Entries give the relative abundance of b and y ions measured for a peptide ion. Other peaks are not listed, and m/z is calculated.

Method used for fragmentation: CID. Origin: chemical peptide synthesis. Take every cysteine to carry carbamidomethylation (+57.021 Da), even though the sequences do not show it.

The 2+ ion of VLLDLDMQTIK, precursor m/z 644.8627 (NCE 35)
BEGIN PEAKS
1189.650 <2> [y_10]
1142.613 <8> [b_10]
1076.566 <100> [y_9]
1029.529 <4> [b_9]
963.482 <65> [y_8]
928.481 <9> [b_8]
848.455 <33> [y_7]
800.422 <6> [b_7]
735.371 <55> [y_6]
669.382 <8> [b_6]
620.344 <16> [y_5]
595.328 <13> [y_10++]
554.355 <18> [b_5]
538.786 <43> [y_9++]
489.303 <12> [y_4]
441.271 <21> [b_4]
424.731 <1> [y_7++]
361.245 <13> [y_3]
326.244 <10> [b_3]
260.197 <3> [y_2]
213.160 <24> [b_2]
END PEAKS

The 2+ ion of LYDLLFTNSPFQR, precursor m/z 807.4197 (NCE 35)
BEGIN PEAKS
1439.721 <6> [b_12]
1337.685 <5> [y_11]
1311.662 <1> [b_11]
1222.658 <5> [y_10]
1109.574 <23> [y_9]
1067.541 <28> [b_9]
996.490 <100> [y_8]
980.509 <25> [b_8]
866.466 <14> [b_7]
849.421 <66> [y_7]
765.418 <30> [b_6]
750.878 <3> [y_12++]
748.374 <40> [y_6]
669.346 <4> [y_11++]
634.331 <50> [y_5]
618.350 <35> [b_5]
611.833 <1> [y_10++]
547.299 <76> [y_4]
505.266 <16> [b_4]
450.246 <3> [y_3]
392.182 <20> [b_3]
374.690 <1> [y_6++]
303.178 <2> [y_2]
277.155 <2> [b_2]
END PEAKS

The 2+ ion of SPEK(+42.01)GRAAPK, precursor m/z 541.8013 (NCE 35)
BEGIN PEAKS
936.490 <1> [b_9]
898.510 <8> [y_8]
839.437 <100> [b_8]
769.468 <20> [y_7]
768.400 <6> [b_7]
697.363 <5> [b_6]
599.362 <22> [y_6]
498.285 <31> [y_9++]
484.240 <7> [b_4]
468.749 <12> [b_9++]
449.759 <19> [y_8++]
420.222 <17> [b_8++]
386.240 <4> [y_4]
385.238 <9> [y_7++]
384.704 <1> [b_7++]
315.203 <4> [y_3]
314.135 <4> [b_3]
300.185 <2> [y_6++]
244.166 <34> [y_2]
185.092 <3> [b_2]
END PEAKS

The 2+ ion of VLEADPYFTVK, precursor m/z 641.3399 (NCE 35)
BEGIN PEAKS
1182.604 <2> [y_10]
1135.567 <11> [b_10]
1069.520 <100> [y_9]
1036.499 <4> [b_9]
940.477 <48> [y_8]
935.451 <11> [b_8]
869.440 <48> [y_7]
788.383 <2> [b_7]
754.413 <60> [y_6]
657.361 <4> [y_5]
625.319 <9> [b_6]
591.806 <19> [y_10++]
535.264 <17> [y_9++]
528.266 <37> [b_5]
494.297 <6> [y_4]
470.742 <3> [y_8++]
435.224 <2> [y_7++]
413.239 <13> [b_4]
377.710 <5> [y_6++]
347.229 <10> [y_3]
342.202 <15> [b_3]
329.184 <4> [y_5++]
246.181 <2> [y_2]
213.160 <18> [b_2]
END PEAKS

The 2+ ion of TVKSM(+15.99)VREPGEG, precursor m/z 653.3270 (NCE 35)
BEGIN PEAKS
1105.531 <10> [y_10]
1101.572 <14> [b_10]
977.436 <40> [y_9]
947.498 <24> [b_8]
890.404 <9> [y_8]
818.455 <5> [b_7]
743.368 <6> [y_7]
662.354 <2> [b_6]
644.300 <42> [y_6]
615.811 <34> [b_11++]
602.803 <7> [y_11++]
563.286 <4> [b_5]
553.269 <100> [y_10++]
551.290 <21> [b_10++]
522.779 <5> [b_9++]
488.199 <2> [y_5]
474.253 <2> [b_8++]
416.250 <4> [b_4]
359.156 <12> [y_4]
329.218 <2> [b_3]
201.123 <1> [b_2]
END PEAKS

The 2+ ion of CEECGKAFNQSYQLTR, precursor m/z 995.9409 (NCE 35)
BEGIN PEAKS
1816.763 <4> [b_15]
1715.715 <3> [b_14]
1701.801 <1> [y_14]
1602.631 <2> [b_13]
1572.759 <9> [y_13]
1474.573 <4> [b_12]
1412.728 <21> [y_12]
1355.707 <10> [y_11]
1311.509 <3> [b_11]
1227.612 <100> [y_10]
1224.477 <4> [b_10]
1156.575 <60> [y_9]
1096.419 <4> [b_9]
1009.506 <37> [y_8]
982.376 <8> [b_8]
915.926 <2> [y_15++]
895.463 <18> [y_7]
858.361 <1> [b_14++]
851.404 <25> [y_14++]
835.307 <14> [b_7]
786.883 <32> [y_13++]
767.405 <25> [y_6]
764.270 <8> [b_6]
706.868 <3> [y_12++]
680.373 <14> [y_5]
678.357 <4> [y_11++]
636.175 <3> [b_5]
579.154 <3> [b_4]
517.309 <9> [y_4]
419.123 <7> [b_3]
389.251 <5> [y_3]
290.081 <2> [b_2]
END PEAKS

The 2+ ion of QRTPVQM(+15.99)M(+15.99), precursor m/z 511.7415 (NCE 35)
BEGIN PEAKS
857.430 <20> [b_7]
738.316 <50> [y_6]
710.394 <100> [b_6]
637.268 <35> [y_5]
582.336 <50> [b_5]
540.216 <5> [y_4]
441.147 <65> [y_3]
429.219 <30> [b_7++]
386.215 <25> [b_3]
313.089 <65> [y_2]
285.167 <45> [b_2]
166.053 <15> [y_1]
END PEAKS